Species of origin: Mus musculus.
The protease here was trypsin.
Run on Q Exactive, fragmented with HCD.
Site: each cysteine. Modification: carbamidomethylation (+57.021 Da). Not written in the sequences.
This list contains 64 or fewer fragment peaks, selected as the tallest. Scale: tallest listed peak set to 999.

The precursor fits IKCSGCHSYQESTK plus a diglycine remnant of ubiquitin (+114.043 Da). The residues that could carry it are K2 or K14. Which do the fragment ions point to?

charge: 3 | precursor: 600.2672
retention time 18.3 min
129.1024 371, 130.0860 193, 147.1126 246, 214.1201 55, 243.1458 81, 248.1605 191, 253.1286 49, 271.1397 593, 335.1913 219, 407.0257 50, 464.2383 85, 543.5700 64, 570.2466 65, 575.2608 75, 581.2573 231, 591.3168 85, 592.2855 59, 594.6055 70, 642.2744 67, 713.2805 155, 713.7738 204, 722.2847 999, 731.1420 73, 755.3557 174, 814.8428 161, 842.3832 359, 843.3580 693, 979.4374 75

Compatible with y1 at 147.1126, y12^2 at 722.2847 and y7 at 842.3832: K2. Not compatible: K14. The modification resides on K2; written in full, IK(+114.04)CSGCHSYQESTK.

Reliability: near certain
What each peak is:
y1-H2O 129.1024
y1-NH3 130.0860
y1 147.1126
y2 248.1605
y3 335.1913
y4 464.2383
y9^2 570.2466
y5-NH3 575.2608
y5 592.2855
y11^2 642.2744
y12-H2O^2 713.2805
y12-NH3^2 713.7738
y12^2 722.2847
y6 755.3557
y7 842.3832
y13^2 843.3580
y8 979.4374